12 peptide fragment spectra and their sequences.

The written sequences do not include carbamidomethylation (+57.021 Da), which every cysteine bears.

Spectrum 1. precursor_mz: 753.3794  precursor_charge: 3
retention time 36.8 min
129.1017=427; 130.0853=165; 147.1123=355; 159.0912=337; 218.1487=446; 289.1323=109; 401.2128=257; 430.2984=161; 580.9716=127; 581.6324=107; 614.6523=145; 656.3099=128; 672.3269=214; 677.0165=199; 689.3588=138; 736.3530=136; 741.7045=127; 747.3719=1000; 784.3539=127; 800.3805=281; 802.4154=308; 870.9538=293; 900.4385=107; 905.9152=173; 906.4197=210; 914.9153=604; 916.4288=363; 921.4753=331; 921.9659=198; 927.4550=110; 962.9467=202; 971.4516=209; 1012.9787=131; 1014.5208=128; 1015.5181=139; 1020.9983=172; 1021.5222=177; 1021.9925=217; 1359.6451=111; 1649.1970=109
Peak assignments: 129.10 = y1-H2O+; 130.09 = y1-NH3+; 147.11 = y1+; 159.09 = immonium W; 218.15 = y2+; 430.30 = y4+; 614.65 = y16+++; 747.37 = parent-H2O+++; 802.42 = y14++; 870.95 = y15++; 905.92 = b15-H2O++; 906.42 = b15-H2O++ isotope; 914.92 = b15++; 921.48 = y16++; 962.95 = b16-NH3++; 971.45 = b16++; 1014.52 = y17++; 1021.00 = b17++
Best match: ETWTHQVQDRPTFSDIVAK (prob. 0.90)

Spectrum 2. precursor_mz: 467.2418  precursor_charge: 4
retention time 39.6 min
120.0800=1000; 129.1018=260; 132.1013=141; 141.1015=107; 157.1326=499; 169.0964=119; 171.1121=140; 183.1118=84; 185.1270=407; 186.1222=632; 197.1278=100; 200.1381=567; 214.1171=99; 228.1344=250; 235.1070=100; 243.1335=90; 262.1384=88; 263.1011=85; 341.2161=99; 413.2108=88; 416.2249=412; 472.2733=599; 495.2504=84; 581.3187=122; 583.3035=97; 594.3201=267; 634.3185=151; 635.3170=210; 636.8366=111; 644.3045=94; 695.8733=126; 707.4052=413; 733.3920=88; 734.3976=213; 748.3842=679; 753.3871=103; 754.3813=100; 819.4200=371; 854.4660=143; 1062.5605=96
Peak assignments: 120.08 = immonium F; 129.10 = y1-H2O+; 186.12 = a2+; 214.12 = b2+; 413.21 = y3+; 581.32 = y10++; 636.84 = y11-NH3++; 695.87 = y12++; 753.39 = y13++; 854.47 = y7+; 1062.56 = y9+
Best match: NVFDTQVAHSLLQHEK (prob. 0.90)

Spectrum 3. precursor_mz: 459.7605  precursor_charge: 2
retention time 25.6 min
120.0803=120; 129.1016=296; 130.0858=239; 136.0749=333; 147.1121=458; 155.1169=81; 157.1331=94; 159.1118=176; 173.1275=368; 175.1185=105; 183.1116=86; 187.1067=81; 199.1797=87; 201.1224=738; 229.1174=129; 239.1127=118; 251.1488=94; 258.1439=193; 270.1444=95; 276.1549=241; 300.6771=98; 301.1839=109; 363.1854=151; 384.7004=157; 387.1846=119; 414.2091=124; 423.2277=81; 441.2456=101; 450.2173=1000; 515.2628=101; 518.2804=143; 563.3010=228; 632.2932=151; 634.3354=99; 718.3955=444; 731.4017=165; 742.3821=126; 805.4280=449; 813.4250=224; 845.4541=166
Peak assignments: 129.10 = y1-H2O+; 130.09 = y1-NH3+; 147.11 = y1+; 173.13 = a2+; 183.11 = b2-H2O+; 201.12 = b2+; 258.14 = y2-H2O+; 270.14 = b3-H2O+; 276.15 = y2+; 387.18 = y3-H2O+; 518.28 = y4+; 718.40 = y6+; 805.43 = y7+
Best match: LSSLIEEK (prob. 0.99)

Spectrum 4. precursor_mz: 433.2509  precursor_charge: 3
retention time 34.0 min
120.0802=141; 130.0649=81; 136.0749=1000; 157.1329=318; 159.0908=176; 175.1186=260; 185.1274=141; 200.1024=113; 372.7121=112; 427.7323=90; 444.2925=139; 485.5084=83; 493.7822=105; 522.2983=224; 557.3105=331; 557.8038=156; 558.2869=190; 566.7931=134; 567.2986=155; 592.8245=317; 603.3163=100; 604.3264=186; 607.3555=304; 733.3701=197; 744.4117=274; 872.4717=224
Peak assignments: 136.07 = immonium Y; 157.13 = a2+; 175.12 = y1+; 185.13 = b2+; 200.10 = int AAG; 372.71 = y6++; 427.73 = b8++; 444.29 = y4+; 557.31 = y10++; 592.82 = y11++; 607.36 = y5+; 744.41 = y6+; 872.47 = y7+
Best match: IAAGIQHYIVGR (prob. 0.99)

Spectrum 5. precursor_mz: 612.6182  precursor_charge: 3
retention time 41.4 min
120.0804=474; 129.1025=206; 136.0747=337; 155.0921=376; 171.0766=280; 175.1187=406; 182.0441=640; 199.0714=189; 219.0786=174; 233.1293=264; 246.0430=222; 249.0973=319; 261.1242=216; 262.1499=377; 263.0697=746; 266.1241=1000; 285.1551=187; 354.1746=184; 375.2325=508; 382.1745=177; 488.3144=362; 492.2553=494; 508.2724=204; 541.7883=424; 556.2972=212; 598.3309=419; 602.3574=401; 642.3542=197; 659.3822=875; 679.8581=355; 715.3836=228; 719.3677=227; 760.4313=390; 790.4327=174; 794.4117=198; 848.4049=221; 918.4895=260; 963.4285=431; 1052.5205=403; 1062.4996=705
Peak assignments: 136.07 = immonium Y; 175.12 = y1+; 199.07 = b2-CH4SO+; 263.07 = b2+; 285.16 = int NGI; 556.30 = y4+; 719.37 = y5+; 848.40 = y6+; 963.43 = y7+; 1062.50 = y8+
Best match: DM(ox)LGGNGIVDEYHIMR (prob. 0.90)

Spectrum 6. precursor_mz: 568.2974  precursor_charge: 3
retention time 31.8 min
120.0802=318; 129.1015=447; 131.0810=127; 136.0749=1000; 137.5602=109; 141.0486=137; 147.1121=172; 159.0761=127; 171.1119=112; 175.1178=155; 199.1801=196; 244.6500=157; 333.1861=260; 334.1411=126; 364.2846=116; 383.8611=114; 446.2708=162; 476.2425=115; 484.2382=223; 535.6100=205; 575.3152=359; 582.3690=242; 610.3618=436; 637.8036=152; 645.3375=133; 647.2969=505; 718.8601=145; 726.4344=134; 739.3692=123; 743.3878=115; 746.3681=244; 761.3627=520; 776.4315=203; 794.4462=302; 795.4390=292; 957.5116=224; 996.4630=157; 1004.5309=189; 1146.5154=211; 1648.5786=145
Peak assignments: 129.10 = y1-H2O+; 131.08 = a2+; 136.07 = immonium Y; 147.11 = y1+; 159.08 = b2+; 171.11 = int AV; 484.24 = y4+; 582.37 = a6+; 610.36 = b6+; 647.30 = y5+; 746.37 = y6+; 776.43 = b8-H2O+; 794.45 = b8+; 957.51 = b9+; 996.46 = y8+
Best match: SAVRPVPSYVYSSYK (prob. 0.99)

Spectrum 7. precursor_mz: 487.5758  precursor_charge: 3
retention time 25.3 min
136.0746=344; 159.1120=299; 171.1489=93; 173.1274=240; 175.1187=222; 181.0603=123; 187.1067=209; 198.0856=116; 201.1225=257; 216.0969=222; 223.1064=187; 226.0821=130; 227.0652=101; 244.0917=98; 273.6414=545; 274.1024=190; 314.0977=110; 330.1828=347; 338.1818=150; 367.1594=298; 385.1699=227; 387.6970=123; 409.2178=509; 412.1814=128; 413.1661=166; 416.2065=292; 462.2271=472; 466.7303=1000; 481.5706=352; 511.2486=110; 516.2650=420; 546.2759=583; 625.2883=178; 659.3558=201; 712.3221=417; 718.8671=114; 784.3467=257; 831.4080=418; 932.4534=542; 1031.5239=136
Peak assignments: 136.07 = immonium Y; 159.11 = int SV-CO; 173.13 = int VT-CO; 175.12 = y1+; 187.11 = int SV; 201.12 = int VT; 216.10 = a2+; 226.08 = b2-H2O+; 227.07 = b2-NH3+; 244.09 = b2+; 273.64 = y4++; 274.10 = int TGD; 314.10 = b3-NH3+; 330.18 = y5++; 338.18 = y2+; 387.70 = y6++; 409.22 = y3+; 412.18 = b4-H2O+; 413.17 = b4-NH3+; 416.21 = y7++; 466.73 = y8++; 481.57 = parent-H2O+++; 511.25 = b5-H2O+; 516.27 = y9++; 546.28 = y4+; 659.36 = y5+; 784.35 = b8-H2O+; 831.41 = y7+; 932.45 = y8+; 1031.52 = y9+
Best match: QDSVVTGDIHAYR (prob. 0.99)

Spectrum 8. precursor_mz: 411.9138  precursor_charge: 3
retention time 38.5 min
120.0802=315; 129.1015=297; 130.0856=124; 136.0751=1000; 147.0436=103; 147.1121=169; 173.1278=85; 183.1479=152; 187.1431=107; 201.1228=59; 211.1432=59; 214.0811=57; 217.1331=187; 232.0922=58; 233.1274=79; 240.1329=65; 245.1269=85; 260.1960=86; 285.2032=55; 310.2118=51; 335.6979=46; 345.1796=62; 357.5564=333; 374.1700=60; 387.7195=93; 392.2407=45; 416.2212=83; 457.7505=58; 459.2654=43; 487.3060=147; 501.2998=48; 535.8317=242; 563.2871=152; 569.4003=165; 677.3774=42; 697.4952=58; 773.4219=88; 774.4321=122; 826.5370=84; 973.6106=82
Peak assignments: 120.08 = immonium F; 129.10 = y1-H2O+; 130.09 = y1-NH3+; 136.08 = immonium Y; 147.11 = y1+; 187.14 = y3++; 217.13 = int PF-CO; 233.13 = a2+; 245.13 = int PF; 260.20 = y2+; 285.20 = y5++; 310.21 = int PVL; 357.56 = y9+++; 374.17 = int PFE; 487.31 = y8++; 535.83 = y9++; 569.40 = y5+; 697.50 = y6+; 826.54 = y7+; 973.61 = y8+
Best match: YPFEKPVLLK (prob. 0.99)

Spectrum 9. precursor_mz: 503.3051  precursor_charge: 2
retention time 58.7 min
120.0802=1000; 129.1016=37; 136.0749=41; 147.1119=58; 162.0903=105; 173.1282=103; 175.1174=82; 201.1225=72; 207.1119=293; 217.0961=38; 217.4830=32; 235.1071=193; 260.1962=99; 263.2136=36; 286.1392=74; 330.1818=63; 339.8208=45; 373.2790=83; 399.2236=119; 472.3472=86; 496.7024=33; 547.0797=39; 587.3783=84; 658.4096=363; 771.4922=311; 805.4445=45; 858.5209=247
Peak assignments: 120.08 = immonium F; 129.10 = y1-H2O+; 147.11 = y1+; 173.13 = int SI-CO; 201.12 = int SI; 207.11 = a2+; 217.10 = b2-H2O+; 235.11 = b2+; 260.20 = y2+; 286.14 = int ADV; 330.18 = b3-H2O+; 373.28 = y3+; 399.22 = int IADV; 472.35 = y4+; 587.38 = y5+; 658.41 = y6+; 771.49 = y7+; 858.52 = y8+
Best match: FSIADVLLK (prob. 0.99)

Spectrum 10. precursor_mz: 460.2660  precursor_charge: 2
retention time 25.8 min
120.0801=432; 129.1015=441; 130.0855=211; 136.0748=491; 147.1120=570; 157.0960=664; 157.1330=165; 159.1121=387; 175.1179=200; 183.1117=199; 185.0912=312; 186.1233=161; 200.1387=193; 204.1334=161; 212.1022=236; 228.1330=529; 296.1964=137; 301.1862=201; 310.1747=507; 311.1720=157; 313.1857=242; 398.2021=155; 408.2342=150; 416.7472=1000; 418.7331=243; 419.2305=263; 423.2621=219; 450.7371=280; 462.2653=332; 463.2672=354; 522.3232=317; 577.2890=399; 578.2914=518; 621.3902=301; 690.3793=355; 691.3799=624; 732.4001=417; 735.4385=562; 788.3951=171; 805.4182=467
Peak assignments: 129.10 = y1-H2O+; 130.09 = y1-NH3+; 136.07 = immonium Y; 147.11 = y1+; 157.10 = a2+; 185.09 = b2+; 310.17 = y2+; 311.17 = int PNV; 313.19 = int NVV; 398.20 = b4+; 408.23 = y7-NH3++; 416.75 = y7++; 423.26 = y3+; 522.32 = y4+; 621.39 = y5+; 735.44 = y6+
Best match: SPNVVIYK (prob. 0.99)

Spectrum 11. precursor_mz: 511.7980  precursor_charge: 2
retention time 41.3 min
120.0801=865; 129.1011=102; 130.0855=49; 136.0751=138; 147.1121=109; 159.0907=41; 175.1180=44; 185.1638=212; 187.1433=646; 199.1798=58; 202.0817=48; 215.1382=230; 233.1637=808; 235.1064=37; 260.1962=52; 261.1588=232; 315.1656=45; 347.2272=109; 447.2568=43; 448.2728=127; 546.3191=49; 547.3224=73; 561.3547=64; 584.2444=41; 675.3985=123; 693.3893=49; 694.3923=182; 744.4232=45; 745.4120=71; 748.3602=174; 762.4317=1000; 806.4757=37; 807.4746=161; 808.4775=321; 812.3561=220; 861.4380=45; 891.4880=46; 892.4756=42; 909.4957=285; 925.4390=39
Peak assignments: 120.08 = immonium F; 129.10 = y1-H2O+; 130.09 = y1-NH3+; 147.11 = y1+; 187.14 = int LT-CO; 202.08 = int SN; 215.14 = int LT; 233.16 = a2+; 235.11 = int FS; 260.20 = y2+; 261.16 = b2+; 315.17 = int SNL; 347.23 = y3+; 448.27 = y4+; 561.35 = y5+; 675.40 = y6+; 744.42 = y7-H2O+; 745.41 = y7-NH3+; 762.43 = y7+; 891.49 = y8-H2O+; 892.48 = y8-NH3+; 909.50 = y8+
Best match: LFSNLTSLK (prob. 0.99)

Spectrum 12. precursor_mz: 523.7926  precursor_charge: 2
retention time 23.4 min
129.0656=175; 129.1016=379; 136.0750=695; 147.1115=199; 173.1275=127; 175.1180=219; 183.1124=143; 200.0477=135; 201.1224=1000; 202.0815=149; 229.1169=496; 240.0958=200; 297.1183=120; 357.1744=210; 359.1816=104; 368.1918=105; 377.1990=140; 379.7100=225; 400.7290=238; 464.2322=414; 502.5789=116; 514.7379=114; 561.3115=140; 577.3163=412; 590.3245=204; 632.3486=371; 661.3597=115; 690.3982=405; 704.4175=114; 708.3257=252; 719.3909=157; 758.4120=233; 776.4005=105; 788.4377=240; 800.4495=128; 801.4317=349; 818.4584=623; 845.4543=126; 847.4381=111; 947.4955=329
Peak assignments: 129.10 = y1-H2O+; 147.11 = y1+; 201.12 = a2+; 229.12 = b2+; 357.17 = b3+; 377.20 = y3+; 400.73 = y7-H2O++; 464.23 = y4+; 577.32 = y5+; 690.40 = y6+; 800.45 = y7-H2O+; 801.43 = y7-NH3+; 818.46 = y7+; 947.50 = y8+
Best match: VEQLLSTEK (prob. 0.99)

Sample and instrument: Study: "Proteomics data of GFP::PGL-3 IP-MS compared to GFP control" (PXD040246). The origin of the sample is Caenorhabditis elegans. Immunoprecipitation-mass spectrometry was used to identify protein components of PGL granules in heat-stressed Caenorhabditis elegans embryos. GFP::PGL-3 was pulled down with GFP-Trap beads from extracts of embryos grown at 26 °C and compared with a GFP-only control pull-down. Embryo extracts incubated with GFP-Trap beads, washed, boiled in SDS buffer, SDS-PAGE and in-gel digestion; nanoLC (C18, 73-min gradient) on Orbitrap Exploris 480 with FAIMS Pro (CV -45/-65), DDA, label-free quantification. The sample: material: embryos; treatment: heat stress (26 °C); extract: GFP-Trap immunoprecipitation. Digestion of the proteins employed trypsin. Instrument: Orbitrap Exploris 480, HCD.